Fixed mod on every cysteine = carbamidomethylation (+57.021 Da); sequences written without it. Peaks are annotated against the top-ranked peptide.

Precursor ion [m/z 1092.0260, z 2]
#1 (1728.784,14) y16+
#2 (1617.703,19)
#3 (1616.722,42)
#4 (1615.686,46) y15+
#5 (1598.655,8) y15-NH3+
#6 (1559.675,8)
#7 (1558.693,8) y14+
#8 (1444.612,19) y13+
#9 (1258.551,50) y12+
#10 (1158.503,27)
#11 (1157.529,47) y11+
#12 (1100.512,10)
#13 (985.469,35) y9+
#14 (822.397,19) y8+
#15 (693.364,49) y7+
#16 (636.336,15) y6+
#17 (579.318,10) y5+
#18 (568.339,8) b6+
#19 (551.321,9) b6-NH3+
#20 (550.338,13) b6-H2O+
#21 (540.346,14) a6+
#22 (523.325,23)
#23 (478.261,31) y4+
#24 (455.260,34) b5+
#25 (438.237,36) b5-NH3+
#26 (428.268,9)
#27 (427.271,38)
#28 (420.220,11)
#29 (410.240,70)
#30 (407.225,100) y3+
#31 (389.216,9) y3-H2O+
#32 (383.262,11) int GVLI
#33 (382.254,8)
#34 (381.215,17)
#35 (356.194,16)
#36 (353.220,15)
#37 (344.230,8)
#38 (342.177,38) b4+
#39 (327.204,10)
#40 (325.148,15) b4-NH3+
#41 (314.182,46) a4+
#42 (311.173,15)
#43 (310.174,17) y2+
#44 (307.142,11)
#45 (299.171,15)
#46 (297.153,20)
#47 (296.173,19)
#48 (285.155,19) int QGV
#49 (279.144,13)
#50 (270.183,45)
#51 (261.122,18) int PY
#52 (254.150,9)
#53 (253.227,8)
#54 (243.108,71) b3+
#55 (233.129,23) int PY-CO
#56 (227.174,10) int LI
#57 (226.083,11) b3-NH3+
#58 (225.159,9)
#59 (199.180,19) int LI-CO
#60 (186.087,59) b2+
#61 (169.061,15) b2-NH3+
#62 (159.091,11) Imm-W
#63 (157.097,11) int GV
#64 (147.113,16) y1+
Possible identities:
#1 GQGVLIGNWTGDYEGGTAPYK 0.99
Chemical formula: C98H143N25O32 | Calculated monoisotopic mass: 2182.0331 Da | Bond coverage: 18 of 20 | Protein: Protein-glutamine gamma-glutamyltransferase 4 (TGM4, P49221) | Species: Homo sapiens | Observed mass: 2182.037 Da | Residues whose order the peaks leave open: G1-Q2, G11-D12

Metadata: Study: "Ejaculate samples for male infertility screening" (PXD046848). The sample comes from Homo sapiens. Sample details: material: seminal plasma; clinical group: healthy normozoospermic fertile. The protease here was trypsin. Data acquired on Q Exactive HF.